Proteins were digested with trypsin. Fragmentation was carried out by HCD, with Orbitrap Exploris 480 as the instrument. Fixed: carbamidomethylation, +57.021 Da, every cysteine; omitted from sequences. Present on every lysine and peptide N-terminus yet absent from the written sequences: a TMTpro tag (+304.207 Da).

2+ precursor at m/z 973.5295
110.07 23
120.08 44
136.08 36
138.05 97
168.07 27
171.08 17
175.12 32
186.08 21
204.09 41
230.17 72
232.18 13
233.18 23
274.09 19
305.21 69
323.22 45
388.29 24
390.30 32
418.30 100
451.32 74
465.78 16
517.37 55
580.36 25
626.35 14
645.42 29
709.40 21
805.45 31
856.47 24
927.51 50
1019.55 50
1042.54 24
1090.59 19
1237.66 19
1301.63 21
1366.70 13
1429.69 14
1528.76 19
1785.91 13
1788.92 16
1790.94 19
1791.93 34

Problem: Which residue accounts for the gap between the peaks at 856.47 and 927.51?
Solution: The match is alanine (A): gap 71.04, residue mass 71.04.

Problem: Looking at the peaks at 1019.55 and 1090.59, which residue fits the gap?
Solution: Gap 71.04: alanine (A), residue mass 71.04.

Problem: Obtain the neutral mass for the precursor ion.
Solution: 1945.044 Da. Working: subtract the proton mass 1.00728 from the m/z, then multiply by 2.

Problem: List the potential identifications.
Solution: LVQCVDAFEEK [0.99]

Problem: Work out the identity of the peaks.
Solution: immonium F (120.08) | intact tag (305.21) | a1 (390.30) | b1 (418.30) | y1 (451.32) | b2 (517.37) | y2 (580.36) | b3 (645.42) | y3 (709.40) | b4 (805.45) | y4 (856.47) | y5 (927.51) | b6 (1019.55) | y6 (1042.54) | b7 (1090.59) | b8 (1237.66) | y8 (1301.63) | b9 (1366.70) | y9 (1429.69) | y10 (1528.76)

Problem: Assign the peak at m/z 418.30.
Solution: It is b1 at m/z 418.30: the first residue (L), charge 1+.

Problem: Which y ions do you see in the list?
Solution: y1, y2, y3, y4, y5, y6, y8, y9 and y10.